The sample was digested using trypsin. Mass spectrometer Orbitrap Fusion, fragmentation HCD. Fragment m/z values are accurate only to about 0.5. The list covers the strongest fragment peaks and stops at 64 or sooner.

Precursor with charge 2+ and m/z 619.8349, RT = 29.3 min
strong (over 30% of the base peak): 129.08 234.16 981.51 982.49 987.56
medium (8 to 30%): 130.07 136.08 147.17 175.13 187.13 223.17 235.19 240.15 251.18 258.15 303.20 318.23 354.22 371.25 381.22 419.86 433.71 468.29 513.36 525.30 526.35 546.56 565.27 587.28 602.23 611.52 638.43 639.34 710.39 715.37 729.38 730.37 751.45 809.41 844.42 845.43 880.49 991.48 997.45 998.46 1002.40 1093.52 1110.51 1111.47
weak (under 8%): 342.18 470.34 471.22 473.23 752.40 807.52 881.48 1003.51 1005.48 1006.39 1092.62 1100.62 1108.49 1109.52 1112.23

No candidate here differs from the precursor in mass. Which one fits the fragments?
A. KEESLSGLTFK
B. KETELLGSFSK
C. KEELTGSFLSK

B, peptide KETELLGSFSK.

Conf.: 0.99
Fragment assignments: 129.08 y1-H2O, 147.17 y1, 234.16 y2, 240.15 b2-H2O, 258.15 b2, 342.18 b3-NH3, 381.22 y3, 468.29 y4, 470.34 b4-H2O, 525.30 y5, 526.35 y5 13C, 638.43 y6, 639.34 y6 13C, 751.45 y7, 752.40 y7 13C, 880.49 y8, 881.48 y8 13C, 981.51 y9, 982.49 y9 13C, 987.56 b9-H2O, 1005.48 b9, 1006.39 b9 13C, 1093.52 y10-NH3, 1110.51 y10